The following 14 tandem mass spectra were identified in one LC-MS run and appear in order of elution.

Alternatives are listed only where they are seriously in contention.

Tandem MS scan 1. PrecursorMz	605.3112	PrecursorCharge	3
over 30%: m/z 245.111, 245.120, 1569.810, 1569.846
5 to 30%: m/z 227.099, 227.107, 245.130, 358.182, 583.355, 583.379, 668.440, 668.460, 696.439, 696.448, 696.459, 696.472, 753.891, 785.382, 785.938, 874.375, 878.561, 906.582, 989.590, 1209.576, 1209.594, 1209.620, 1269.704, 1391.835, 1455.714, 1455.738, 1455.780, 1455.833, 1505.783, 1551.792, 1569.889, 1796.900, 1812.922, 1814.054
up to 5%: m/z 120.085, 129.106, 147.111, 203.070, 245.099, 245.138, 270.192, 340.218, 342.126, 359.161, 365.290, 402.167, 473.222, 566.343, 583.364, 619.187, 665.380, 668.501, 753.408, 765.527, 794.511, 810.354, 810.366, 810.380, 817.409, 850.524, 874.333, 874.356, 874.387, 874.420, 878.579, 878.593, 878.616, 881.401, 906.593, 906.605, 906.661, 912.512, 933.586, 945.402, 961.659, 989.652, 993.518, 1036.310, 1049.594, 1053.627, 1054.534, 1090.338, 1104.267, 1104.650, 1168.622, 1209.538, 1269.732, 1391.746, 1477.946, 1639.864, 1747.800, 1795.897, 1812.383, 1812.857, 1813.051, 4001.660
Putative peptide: IRKANIPIM(ox)DTGENPE - very strong
Error: +4.3 ppm
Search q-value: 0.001
Ion assignments:
m/z 1569.810: b14
m/z 245.111: y2
m/z 668.460: a6
m/z 696.448: b6
m/z 1455.780: b13
m/z 1551.792: b14-H2O
m/z 227.099: y2-H2O
m/z 358.182: int PIM(ox)
m/z 1269.704: b11
m/z 1053.627: b9
m/z 566.343: b5-NH3
m/z 583.364: b5
m/z 878.593: a8
m/z 340.218: b6-NH3^2
m/z 906.593: b8
m/z 359.161: y3
m/z 1104.650: b10-CH4SO
m/z 270.192: b2
m/z 342.126: y3-NH3

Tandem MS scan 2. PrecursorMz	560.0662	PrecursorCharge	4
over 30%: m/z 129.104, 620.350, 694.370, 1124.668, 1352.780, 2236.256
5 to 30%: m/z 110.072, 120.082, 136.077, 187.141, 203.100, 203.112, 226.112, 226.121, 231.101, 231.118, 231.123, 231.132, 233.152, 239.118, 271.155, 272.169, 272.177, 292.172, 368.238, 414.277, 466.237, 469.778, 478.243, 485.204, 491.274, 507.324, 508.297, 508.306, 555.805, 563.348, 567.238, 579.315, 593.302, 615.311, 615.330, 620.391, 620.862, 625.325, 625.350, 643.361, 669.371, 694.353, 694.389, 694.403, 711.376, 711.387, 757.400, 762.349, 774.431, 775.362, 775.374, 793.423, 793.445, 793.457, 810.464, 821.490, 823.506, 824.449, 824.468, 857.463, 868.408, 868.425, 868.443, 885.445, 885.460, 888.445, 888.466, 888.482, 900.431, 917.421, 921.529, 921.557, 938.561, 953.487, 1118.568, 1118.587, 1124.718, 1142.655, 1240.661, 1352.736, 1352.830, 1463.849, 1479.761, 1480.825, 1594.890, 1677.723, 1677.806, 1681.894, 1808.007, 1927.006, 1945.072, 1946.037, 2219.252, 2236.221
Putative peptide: YKHTLNQIDSVKVWPRRP - very strong
Error: +5.7 ppm
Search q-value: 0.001
Ion assignments:
m/z 620.350: y10^2
m/z 1124.668: y9
m/z 1352.780: y11
m/z 694.370: y5-NH3
m/z 110.072: Imm-H
m/z 508.297: y4-NH3
m/z 885.460: b7
m/z 1594.890: y13
m/z 555.805: precursor-NH3^4
m/z 1946.037: y16
m/z 757.400: b6
m/z 793.445: y6-NH3
m/z 643.361: b5
m/z 136.077: Imm-Y
m/z 938.561: y7
m/z 921.529: y7-NH3
m/z 1480.825: y12
m/z 466.237: int HTLN
m/z 625.350: b5-H2O
m/z 868.425: b7-NH3
m/z 810.464: y6
m/z 272.169: y2
m/z 857.463: a7

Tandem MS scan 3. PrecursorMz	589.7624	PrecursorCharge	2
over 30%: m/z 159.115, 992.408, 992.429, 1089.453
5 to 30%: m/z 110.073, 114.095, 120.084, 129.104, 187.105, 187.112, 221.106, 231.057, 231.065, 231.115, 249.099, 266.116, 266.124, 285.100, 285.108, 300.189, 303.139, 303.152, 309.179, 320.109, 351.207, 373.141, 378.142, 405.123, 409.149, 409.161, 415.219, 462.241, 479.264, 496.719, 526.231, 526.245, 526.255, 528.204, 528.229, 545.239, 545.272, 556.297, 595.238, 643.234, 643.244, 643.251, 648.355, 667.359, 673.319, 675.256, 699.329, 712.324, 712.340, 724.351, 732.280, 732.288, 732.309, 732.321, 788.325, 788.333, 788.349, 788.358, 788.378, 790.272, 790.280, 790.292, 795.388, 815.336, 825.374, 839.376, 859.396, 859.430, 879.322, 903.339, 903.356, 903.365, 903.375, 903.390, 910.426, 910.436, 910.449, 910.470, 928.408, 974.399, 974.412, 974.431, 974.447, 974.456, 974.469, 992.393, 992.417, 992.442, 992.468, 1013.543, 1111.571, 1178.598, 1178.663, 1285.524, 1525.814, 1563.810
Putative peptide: SVLM(ox)HQFDDA - very strong
Error: +2.4 ppm
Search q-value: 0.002
Ion assignments:
m/z 159.115: a2
m/z 1089.453: b9
m/z 110.073: Imm-H
m/z 526.245: int LM(ox)HQ
m/z 187.105: b2
m/z 974.447: b8
m/z 545.239: b9^2
m/z 712.340: b6
m/z 992.417: y8
m/z 496.719: y8^2
m/z 974.399: y8-H2O
m/z 732.288: y6
m/z 300.189: b3
m/z 910.436: b8-CH4SO
m/z 879.322: y7
m/z 859.430: b7
m/z 320.109: y3
m/z 815.336: y7-CH4SO
m/z 595.238: y5

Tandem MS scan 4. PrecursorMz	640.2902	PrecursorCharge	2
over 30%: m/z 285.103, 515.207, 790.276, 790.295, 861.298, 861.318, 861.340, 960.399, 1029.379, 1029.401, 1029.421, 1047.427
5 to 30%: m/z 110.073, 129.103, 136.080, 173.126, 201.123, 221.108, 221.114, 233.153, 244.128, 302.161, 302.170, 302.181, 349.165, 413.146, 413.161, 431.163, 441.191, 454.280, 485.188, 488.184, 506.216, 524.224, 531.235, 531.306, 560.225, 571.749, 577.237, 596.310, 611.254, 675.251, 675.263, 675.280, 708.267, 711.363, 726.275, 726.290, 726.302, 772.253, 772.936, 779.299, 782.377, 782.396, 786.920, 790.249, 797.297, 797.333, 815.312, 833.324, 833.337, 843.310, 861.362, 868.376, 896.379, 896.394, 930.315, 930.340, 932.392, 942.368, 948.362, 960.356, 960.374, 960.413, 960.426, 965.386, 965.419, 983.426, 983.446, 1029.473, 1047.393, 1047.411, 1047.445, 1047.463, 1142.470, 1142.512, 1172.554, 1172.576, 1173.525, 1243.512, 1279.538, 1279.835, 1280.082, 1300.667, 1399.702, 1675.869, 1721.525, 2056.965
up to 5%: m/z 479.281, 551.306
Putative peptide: M(ox)HQFDDAVSIT - very strong
Error: +8.4 ppm
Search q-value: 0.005
Ion assignments:
m/z 861.318: b7
m/z 1029.401: b9-H2O
m/z 960.399: b8
m/z 790.276: b6
m/z 1047.427: b9
m/z 515.207: b9-H2O^2
m/z 285.103: b2
m/z 413.161: b3
m/z 843.310: b7-H2O
m/z 1142.512: b10-H2O
m/z 110.073: Imm-H
m/z 233.153: y2
m/z 524.224: b9^2
m/z 349.165: b3-CH4SO
m/z 726.290: b6-CH4SO
m/z 896.394: b8-CH4SO
m/z 560.225: b4
m/z 431.163: b7^2
m/z 302.170: y3-H2O
m/z 675.251: b5
m/z 983.426: b9-CH4SO
m/z 571.749: b10-H2O^2
m/z 611.254: b5-CH4SO
m/z 932.392: a8
m/z 833.324: a7
m/z 942.368: b8-H2O

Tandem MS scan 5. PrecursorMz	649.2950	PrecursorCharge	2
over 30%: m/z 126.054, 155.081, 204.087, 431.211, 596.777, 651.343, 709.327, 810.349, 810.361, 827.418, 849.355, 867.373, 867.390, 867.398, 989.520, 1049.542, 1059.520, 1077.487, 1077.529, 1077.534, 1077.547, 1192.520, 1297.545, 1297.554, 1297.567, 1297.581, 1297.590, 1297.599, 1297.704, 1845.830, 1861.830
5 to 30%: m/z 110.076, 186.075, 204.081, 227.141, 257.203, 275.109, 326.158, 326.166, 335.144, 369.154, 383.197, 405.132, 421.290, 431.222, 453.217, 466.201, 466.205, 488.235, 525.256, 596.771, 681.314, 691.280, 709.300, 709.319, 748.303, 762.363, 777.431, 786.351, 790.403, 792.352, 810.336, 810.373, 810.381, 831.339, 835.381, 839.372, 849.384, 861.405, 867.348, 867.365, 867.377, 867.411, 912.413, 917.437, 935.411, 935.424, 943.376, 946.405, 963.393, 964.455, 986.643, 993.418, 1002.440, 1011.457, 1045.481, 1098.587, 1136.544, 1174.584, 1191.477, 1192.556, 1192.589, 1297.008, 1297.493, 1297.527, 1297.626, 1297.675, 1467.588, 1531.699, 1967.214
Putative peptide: GPSSHGWTGPLDS - very strong
Error: +1.5 ppm
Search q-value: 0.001
Ion assignments:
m/z 1297.581: precursor
m/z 867.373: b9
m/z 810.349: b8
m/z 1077.529: b11
m/z 849.355: b9-H2O
m/z 155.081: b2
m/z 431.211: y4
m/z 946.405: b10-H2O
m/z 488.235: y5
m/z 792.352: b8-H2O
m/z 596.771: b12^2
m/z 1192.556: b12
m/z 839.372: a9
m/z 709.300: b7
m/z 466.205: b5

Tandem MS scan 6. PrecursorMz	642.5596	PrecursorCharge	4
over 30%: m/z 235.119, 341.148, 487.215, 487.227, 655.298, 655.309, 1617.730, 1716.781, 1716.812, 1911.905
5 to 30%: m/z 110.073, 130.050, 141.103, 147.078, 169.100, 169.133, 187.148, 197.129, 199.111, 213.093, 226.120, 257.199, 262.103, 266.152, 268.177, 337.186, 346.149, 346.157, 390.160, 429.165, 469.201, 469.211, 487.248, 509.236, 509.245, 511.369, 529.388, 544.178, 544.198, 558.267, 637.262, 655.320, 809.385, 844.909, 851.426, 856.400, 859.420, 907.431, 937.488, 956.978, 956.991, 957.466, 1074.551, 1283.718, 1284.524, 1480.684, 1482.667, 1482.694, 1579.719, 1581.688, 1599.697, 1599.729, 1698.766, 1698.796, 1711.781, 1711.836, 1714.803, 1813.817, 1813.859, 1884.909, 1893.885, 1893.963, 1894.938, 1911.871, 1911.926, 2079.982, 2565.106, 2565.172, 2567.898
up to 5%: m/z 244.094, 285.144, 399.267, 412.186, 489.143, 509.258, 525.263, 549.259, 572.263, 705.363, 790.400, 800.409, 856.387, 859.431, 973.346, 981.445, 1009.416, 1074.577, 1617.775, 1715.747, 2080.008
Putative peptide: HPEGQLKFHPDTDDVPVPAPAGDQ - strong
Error: +0.2 ppm
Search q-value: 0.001
Ion assignments:
m/z 1716.812: b15
m/z 487.215: y5
m/z 1617.730: b14
m/z 341.148: int PAGD
m/z 655.309: y7
m/z 235.119: b2
m/z 1698.796: b15-H2O
m/z 1599.729: b14-H2O
m/z 1813.859: b16
m/z 346.149: b3-H2O
m/z 147.078: y1
m/z 226.120: int PAG
m/z 509.236: int PAPAGD
m/z 130.050: y1-NH3
m/z 337.186: int PAPA
m/z 110.073: Imm-H
m/z 1894.938: b17-H2O
m/z 956.978: b17^2
m/z 262.103: y2
m/z 851.426: y9
m/z 266.152: int PAP
m/z 390.160: y4
m/z 937.488: b8
m/z 429.165: int PDTD
m/z 907.431: b16^2
m/z 1074.551: b9
m/z 469.201: y5-H2O
m/z 244.094: y2-H2O
m/z 412.186: int PEGQ

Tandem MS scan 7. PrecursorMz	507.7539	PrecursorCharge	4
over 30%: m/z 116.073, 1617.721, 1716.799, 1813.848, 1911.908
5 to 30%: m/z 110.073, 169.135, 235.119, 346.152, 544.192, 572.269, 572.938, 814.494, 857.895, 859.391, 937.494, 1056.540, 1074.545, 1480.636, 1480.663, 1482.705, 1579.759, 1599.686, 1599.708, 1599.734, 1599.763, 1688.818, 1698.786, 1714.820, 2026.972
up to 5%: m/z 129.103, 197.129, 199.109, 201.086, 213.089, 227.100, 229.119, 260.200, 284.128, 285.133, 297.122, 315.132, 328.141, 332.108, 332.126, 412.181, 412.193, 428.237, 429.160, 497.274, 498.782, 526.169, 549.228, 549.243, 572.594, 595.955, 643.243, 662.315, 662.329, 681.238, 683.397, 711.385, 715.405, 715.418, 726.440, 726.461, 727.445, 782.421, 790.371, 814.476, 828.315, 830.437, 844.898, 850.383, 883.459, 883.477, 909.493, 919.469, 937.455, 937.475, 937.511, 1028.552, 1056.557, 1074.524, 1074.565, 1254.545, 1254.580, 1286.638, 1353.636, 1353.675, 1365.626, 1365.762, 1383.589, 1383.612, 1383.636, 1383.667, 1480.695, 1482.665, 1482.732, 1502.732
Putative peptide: HPEGQLKFHPDTDDVPVP - very strong
Error: +5.7 ppm
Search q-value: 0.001
Ion assignments:
m/z 1617.721: b14
m/z 1716.799: b15
m/z 1813.848: b16
m/z 235.119: b2
m/z 1698.786: b15-H2O
m/z 572.938: b15^3
m/z 346.152: b3-H2O
m/z 544.192: int PDTDD
m/z 1599.708: b14-H2O
m/z 110.073: Imm-H
m/z 1074.545: b9
m/z 937.494: b8
m/z 1056.540: b9-H2O
m/z 213.089: int PD
m/z 429.160: int PDTD
m/z 197.129: y2-H2O
m/z 285.133: int FH
m/z 1286.638: b11
m/z 850.383: b15-NH3^2
m/z 909.493: a8
m/z 1502.732: b13
m/z 412.181: int PEGQ
m/z 332.108: int DTD
m/z 549.243: b5
m/z 297.122: int EGQ-H2O
m/z 937.455: y17-NH3^2
m/z 919.469: b8-H2O
m/z 662.329: b6
m/z 315.132: int EGQ

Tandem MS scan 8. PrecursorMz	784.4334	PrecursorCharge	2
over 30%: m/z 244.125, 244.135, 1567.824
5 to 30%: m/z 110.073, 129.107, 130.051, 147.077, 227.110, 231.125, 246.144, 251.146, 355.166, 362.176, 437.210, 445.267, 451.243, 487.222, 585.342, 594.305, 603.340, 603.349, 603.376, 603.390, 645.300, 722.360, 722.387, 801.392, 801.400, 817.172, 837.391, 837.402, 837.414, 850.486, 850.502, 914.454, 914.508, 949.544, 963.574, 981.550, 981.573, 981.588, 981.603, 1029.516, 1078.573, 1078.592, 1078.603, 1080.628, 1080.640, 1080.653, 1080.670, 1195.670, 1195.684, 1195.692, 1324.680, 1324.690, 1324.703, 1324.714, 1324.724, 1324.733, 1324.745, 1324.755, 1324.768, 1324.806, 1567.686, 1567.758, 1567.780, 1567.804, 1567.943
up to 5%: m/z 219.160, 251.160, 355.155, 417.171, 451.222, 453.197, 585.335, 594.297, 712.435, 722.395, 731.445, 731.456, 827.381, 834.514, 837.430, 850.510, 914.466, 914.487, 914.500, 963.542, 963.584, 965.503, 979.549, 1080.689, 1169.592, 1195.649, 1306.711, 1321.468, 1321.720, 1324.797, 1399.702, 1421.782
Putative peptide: VFDKLKHLVDEPQ - very strong
Error: +7.4 ppm
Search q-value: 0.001
Ion assignments:
m/z 244.125: y2
m/z 1324.724: b11
m/z 147.077: y1
m/z 981.588: b8
m/z 1080.653: b9
m/z 1195.684: b10
m/z 850.486: b7-H2O
m/z 355.166: y3-H2O
m/z 963.574: b8-H2O
m/z 362.176: b3
m/z 603.349: b5
m/z 130.051: y1-NH3
m/z 1078.592: y9
m/z 585.342: b5-H2O
m/z 110.073: Imm-H
m/z 837.414: y7
m/z 965.503: y8
m/z 1421.782: b12
m/z 1306.711: b11-H2O
m/z 1321.720: y11
m/z 731.445: b6

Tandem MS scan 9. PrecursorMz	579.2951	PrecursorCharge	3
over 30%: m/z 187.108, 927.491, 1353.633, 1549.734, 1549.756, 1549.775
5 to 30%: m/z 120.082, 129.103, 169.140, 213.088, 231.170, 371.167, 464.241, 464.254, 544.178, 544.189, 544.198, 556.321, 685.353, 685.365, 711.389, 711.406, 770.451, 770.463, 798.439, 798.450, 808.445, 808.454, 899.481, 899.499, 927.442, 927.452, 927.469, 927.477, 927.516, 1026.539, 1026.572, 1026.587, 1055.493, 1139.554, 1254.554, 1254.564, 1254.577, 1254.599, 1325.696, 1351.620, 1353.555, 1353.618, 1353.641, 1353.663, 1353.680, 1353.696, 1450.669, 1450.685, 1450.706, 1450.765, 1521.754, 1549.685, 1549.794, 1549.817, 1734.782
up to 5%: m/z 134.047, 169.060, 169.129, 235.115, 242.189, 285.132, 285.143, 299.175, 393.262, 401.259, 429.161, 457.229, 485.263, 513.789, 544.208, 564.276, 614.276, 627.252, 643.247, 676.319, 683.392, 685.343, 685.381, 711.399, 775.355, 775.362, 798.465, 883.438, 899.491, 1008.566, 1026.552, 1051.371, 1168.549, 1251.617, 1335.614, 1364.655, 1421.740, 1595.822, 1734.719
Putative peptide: GQLKFHPDTDDVPVPA - very strong
Error: +3.3 ppm
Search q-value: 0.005
Ion assignments:
m/z 187.108: y2
m/z 1549.756: b14
m/z 1254.577: b11
m/z 544.189: int PDTDD
m/z 711.389: b6
m/z 1450.706: b13
m/z 556.321: b5-H2O
m/z 1353.641: b12
m/z 120.082: Imm-F
m/z 1139.554: b10
m/z 808.445: b7
m/z 169.060: b2-NH3
m/z 429.161: int PDTD
m/z 299.175: b3
m/z 1335.614: b12-H2O

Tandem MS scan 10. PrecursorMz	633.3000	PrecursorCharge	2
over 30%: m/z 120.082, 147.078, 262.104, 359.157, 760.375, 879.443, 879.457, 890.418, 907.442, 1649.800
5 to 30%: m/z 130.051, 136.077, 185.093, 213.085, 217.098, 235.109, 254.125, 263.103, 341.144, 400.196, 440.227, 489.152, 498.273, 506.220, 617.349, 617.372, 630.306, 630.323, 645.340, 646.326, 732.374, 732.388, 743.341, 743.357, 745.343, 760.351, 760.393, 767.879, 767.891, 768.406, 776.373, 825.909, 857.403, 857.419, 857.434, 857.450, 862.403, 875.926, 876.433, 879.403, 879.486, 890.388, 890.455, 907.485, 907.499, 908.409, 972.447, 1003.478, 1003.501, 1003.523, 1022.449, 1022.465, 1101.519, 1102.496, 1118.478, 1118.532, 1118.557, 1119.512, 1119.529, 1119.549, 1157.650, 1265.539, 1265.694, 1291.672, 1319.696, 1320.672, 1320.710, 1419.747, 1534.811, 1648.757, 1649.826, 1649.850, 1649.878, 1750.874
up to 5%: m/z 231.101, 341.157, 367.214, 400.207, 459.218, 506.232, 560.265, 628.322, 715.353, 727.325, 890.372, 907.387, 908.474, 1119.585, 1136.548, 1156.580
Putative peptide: FDLNRNFPDQ - very strong
Error: +1.4 ppm
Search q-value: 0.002
Ion assignments:
m/z 907.442: b7
m/z 359.157: y3
m/z 120.082: Imm-F
m/z 890.418: y7
m/z 760.375: b6
m/z 147.078: y1
m/z 262.104: y2
m/z 1119.529: b9
m/z 1003.501: y8
m/z 130.051: y1-NH3
m/z 1118.532: y9
m/z 646.326: b5
m/z 263.103: b2
m/z 235.109: a2
m/z 776.373: y6
m/z 1101.519: b9-H2O
m/z 341.144: y3-H2O
m/z 743.341: b6-NH3
m/z 506.220: y4
m/z 1102.496: b9-NH3
m/z 628.322: b5-H2O
m/z 560.265: b9^2

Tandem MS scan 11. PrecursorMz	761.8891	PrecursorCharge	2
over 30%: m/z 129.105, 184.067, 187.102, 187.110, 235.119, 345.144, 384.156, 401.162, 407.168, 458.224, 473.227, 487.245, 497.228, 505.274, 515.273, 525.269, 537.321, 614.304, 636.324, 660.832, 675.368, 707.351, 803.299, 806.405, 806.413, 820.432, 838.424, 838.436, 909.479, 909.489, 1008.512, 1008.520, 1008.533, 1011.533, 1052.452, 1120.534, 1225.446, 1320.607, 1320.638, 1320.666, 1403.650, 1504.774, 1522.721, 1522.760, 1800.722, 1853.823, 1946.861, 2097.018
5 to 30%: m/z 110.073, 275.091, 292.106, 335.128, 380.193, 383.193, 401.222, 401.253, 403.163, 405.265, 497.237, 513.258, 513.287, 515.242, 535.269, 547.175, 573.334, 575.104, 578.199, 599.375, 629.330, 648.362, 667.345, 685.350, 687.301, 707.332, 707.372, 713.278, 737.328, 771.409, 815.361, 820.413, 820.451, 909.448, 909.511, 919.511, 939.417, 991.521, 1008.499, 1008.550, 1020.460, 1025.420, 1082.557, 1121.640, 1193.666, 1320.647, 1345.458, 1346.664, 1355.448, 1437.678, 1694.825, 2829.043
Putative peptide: AENSLVAYKAASDIA - strong
Error: -2.5 ppm
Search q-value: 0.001
Ion assignments:
m/z 1008.533: y10
m/z 384.156: b4-H2O
m/z 675.368: y7
m/z 614.304: b6
m/z 838.436: y8
m/z 909.479: y9
m/z 660.832: b13^2
m/z 515.273: b10-H2O^2
m/z 458.224: y5-H2O
m/z 497.237: b5-H2O
m/z 1320.647: b13
m/z 1121.640: y11
m/z 991.521: y10-NH3
m/z 820.413: y8-H2O
m/z 685.350: b7
m/z 667.345: b7-H2O
m/z 515.242: b5

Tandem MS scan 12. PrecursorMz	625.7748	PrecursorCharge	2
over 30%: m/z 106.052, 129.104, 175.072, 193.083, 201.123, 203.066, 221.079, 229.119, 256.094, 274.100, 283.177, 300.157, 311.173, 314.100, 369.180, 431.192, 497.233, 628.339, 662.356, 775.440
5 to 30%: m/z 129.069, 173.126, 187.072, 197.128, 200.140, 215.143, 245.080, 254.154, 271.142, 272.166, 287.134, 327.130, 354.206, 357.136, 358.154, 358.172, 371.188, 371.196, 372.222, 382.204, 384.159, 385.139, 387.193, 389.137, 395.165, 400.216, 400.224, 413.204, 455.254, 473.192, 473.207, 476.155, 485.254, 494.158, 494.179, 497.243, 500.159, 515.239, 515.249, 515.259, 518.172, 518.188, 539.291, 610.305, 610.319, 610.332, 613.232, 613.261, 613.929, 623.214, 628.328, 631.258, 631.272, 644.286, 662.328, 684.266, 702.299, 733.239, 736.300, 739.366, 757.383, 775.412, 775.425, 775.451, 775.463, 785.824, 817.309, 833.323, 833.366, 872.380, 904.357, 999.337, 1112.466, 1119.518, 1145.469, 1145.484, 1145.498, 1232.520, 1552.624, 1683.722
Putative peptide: GASLADLEDSADS - very strong
Error: +3.2 ppm
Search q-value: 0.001
Ion assignments:
m/z 221.079: y2
m/z 300.157: int LAD
m/z 311.173: b4-H2O
m/z 274.100: y3-H2O
m/z 203.066: y2-H2O
m/z 497.233: b6-H2O
m/z 382.204: b5-H2O
m/z 739.366: b8-H2O
m/z 400.216: b5
m/z 623.214: y6
m/z 494.179: y5
m/z 628.328: b7
m/z 1145.498: b12
m/z 473.192: int DLED
m/z 372.222: a5
m/z 757.383: b8
m/z 515.249: b6
m/z 736.300: y7
m/z 476.155: y5-H2O
m/z 833.323: y8-H2O
m/z 610.319: b7-H2O
m/z 904.357: y9-H2O

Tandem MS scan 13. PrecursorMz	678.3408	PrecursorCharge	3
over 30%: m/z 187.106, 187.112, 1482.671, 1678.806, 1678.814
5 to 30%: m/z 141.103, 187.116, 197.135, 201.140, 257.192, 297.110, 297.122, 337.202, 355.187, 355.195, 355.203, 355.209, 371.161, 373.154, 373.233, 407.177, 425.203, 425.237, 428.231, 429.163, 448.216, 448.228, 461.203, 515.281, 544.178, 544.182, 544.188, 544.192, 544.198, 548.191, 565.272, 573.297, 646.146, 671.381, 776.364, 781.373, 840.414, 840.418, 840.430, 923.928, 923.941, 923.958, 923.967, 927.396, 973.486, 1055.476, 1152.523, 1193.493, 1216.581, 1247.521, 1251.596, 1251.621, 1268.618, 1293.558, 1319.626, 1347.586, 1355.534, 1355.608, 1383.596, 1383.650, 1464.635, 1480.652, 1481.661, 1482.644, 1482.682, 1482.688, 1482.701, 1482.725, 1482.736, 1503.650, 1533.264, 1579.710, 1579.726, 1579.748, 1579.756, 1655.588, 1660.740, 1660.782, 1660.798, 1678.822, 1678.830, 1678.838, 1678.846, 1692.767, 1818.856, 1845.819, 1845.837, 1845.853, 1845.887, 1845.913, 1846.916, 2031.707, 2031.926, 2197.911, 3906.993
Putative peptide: EGQLKFHPDTDDVPVPAPA - strong
Error: +5.1 ppm
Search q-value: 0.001
Ion assignments:
m/z 187.106: y2
m/z 1678.806: b15
m/z 355.195: y4
m/z 1846.916: b17
m/z 297.122: b3-H2O
m/z 544.188: int PDTDD
m/z 781.373: b14-H2O^2
m/z 923.967: y17^2
m/z 1579.748: b14
m/z 1383.596: b12
m/z 429.163: int PDTD
m/z 840.430: b7
m/z 1660.798: b15-H2O
m/z 1482.688: b13
m/z 923.958: b17^2

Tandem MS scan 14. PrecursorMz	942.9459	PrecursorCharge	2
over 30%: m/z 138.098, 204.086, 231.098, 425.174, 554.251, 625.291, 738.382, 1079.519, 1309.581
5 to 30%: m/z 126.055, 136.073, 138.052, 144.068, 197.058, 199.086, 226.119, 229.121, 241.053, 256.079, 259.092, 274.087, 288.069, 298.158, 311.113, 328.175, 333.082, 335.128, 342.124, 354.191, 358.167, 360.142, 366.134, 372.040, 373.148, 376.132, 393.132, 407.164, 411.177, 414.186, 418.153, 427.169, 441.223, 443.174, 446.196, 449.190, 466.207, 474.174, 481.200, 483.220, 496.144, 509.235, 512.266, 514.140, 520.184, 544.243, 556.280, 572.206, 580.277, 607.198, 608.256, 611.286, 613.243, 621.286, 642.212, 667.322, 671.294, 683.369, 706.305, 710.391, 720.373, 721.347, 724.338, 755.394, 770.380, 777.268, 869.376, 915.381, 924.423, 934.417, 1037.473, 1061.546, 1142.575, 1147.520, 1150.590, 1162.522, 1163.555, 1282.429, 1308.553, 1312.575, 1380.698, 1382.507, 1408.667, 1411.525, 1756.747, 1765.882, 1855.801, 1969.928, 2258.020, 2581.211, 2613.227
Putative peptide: APQQEALPDETEVVEET - strong
Error: +7.2 ppm
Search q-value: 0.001
Ion assignments:
m/z 738.382: b7
m/z 1309.581: b12
m/z 625.291: b6
m/z 1079.519: b10
m/z 554.251: b5
m/z 231.098: y2-H2O
m/z 710.391: a7
m/z 1147.520: y10
m/z 721.347: b7-NH3
m/z 671.294: int PDETEV
m/z 1408.667: b13
m/z 483.220: int PQQE
m/z 1162.522: b11-H2O
m/z 608.256: b6-NH3
m/z 934.417: precursor-NH3^2
m/z 720.373: b7-H2O
m/z 360.142: y3-H2O

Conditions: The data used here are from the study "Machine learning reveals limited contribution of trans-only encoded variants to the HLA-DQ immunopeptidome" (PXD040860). Species sampled: Homo sapiens. Sample details: run type: fraction series; strain: IHW09084; material: HLA-homozygous B lymphoblastoid cells; medium: RPMI with 15% fetal bovine serum and sodium pyruvate; extract: HLA-DQ-bound peptides (SPVL3 antibody affinity eluate); fraction: RP-HPLC fraction 20. Protease treatment was omitted before the peptides were measured. Instrument | TripleTOF 5600.